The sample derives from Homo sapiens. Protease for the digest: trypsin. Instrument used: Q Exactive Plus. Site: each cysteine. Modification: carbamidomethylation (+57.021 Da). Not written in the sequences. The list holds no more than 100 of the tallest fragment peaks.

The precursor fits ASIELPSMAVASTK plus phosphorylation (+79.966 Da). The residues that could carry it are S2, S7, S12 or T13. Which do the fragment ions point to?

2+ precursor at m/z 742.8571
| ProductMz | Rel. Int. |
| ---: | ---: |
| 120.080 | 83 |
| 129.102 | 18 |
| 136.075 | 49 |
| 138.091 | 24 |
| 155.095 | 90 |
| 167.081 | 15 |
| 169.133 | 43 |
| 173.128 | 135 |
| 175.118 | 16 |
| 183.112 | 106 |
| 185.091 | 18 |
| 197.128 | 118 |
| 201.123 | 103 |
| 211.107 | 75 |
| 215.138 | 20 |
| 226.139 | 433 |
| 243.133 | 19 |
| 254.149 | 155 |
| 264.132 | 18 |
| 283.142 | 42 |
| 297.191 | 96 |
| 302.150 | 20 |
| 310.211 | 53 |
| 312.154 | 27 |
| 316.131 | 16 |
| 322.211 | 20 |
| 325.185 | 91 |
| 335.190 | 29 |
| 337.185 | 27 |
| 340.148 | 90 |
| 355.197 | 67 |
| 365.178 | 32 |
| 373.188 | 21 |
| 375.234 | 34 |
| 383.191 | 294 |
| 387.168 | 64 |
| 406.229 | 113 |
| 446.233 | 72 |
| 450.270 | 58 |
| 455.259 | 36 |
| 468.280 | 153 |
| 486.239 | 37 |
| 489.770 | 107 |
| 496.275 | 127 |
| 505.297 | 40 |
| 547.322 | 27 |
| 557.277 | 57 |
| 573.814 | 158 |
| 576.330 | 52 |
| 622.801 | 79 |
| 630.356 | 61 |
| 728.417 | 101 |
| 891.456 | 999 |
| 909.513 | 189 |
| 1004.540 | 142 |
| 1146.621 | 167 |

The signal assigned to y9^2+ at 446.233, y9 at 891.456 and y10 at 1004.540 is compatible with S2 and not with S7. The ions y4 at 406.229, y9 at 891.456 and y10 at 1004.540 fit S2 and not S12. The observation of y4 at 406.229, y9 at 891.456 and y10 at 1004.540 is consistent with S2 and inconsistent with T13. AS(+79.97)IELPSMAVASTK, modified at S2.

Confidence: 99%
Peaks accounted for: y9 at 891.456, b4-H3PO4 at 383.191, b3-H3PO4 at 254.149, y10 at 1004.540, b5-H3PO4 at 496.275, y4 at 406.229, y9^2+ at 446.233, internal PSMA at 387.168, y6 at 576.330, y5 at 505.297, internal PSMAV at 486.239, y3 at 335.190, internal MAVA at 373.188, internal MAV at 302.150, y1-H2O at 129.102, internal PSM at 316.131